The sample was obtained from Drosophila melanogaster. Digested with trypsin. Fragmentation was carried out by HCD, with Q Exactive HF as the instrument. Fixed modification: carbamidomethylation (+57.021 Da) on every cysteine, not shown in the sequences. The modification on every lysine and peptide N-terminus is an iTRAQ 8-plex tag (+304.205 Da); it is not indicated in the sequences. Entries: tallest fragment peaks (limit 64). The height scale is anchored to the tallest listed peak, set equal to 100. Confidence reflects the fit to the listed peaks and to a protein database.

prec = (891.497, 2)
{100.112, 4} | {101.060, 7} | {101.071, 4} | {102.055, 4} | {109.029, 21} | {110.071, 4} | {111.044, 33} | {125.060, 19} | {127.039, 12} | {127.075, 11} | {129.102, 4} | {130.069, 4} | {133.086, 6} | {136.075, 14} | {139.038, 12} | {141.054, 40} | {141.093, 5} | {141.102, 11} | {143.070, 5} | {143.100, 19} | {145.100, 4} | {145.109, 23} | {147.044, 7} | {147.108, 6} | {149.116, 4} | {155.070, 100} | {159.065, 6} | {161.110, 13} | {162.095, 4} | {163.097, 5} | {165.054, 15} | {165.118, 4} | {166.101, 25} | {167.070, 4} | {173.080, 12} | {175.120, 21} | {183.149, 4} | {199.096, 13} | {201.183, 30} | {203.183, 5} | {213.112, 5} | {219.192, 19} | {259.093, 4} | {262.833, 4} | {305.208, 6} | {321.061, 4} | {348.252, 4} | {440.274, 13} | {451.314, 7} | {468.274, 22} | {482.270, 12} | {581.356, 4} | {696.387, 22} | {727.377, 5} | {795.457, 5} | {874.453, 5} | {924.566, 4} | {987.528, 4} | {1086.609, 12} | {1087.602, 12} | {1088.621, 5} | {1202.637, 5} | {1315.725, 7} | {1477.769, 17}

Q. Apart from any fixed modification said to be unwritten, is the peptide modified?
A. No, there is none to report.

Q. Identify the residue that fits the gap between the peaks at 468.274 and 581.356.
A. The gap comes to 113.082. The residue that fits is leucine or isoleucine (L/I), residue mass 113.084.

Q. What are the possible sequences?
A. YLDVLFGGNPGGLR
Match confidence: 99%
Runners-up: none in contention

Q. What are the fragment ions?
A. 136.075 = immonium Y, 175.120 = y1, 440.274 = a1, 468.274 = b1, 482.270 = y5-NH3, 581.356 = b2, 696.387 = b3, 727.377 = y8, 795.457 = b4, 874.453 = y9, 987.528 = y10, 1086.609 = y11, 1477.769 = b12-NH3

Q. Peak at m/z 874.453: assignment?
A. At m/z 874.453: y9, corresponding to the last 9 residues (FGGNPGGLR), charge 1+.

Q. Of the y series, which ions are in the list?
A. y1, y8, y9, y10 and y11.

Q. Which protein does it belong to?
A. Ejaculatory bulb-specific protein 1 (Ebp, Q9U6L5), residues 46 to 59.

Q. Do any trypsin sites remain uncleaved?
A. None were missed.